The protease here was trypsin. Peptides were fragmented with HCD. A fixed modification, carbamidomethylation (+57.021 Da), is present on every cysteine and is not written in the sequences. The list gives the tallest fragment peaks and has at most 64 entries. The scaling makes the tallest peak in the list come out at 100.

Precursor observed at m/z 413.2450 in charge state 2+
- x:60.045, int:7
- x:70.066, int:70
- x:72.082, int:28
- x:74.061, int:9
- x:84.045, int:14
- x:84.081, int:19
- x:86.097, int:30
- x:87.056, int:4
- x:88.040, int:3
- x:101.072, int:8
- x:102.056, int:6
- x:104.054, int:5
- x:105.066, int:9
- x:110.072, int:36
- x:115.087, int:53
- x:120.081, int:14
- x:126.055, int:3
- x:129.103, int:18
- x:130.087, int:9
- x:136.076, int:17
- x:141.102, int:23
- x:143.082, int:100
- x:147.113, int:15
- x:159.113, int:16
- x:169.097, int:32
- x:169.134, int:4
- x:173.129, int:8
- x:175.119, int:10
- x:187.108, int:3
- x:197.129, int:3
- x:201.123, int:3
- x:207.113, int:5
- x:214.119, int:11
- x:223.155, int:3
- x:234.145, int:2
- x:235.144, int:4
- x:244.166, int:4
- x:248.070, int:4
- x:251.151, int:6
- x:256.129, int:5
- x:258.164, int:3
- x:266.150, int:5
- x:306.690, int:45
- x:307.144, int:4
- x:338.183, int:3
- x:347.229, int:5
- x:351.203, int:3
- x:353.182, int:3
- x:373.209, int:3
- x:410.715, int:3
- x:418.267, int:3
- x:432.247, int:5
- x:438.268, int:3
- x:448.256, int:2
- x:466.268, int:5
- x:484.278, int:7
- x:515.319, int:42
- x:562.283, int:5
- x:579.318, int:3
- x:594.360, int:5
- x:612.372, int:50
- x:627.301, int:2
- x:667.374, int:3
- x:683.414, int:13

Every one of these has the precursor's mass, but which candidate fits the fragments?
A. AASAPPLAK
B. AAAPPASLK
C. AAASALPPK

AAAPPASLK, listed as B. The b and y ions that match come to 3 for A, 10 for B and 7 for C.

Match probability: 99%
Fragment matches: y1 147.113, y3 347.229, y4 418.267, y5 515.319, y5++ 258.164, y6 612.372, y6++ 306.690, y7 683.414, b2 143.082, b3 214.119, y1-H2O 129.103, y1-NH3 130.087, y4-NH3++ 201.123, y6-H2O 594.360, a2 115.087, int. AP-CO 141.102, int. AP 169.097, int. PAS 256.129, int. APP 266.150, int. PPAS 353.182, int. PPASL 466.268, Imm-S 60.045, Imm-P 70.066, Imm-K-NH3 84.081, Imm-L/I 86.097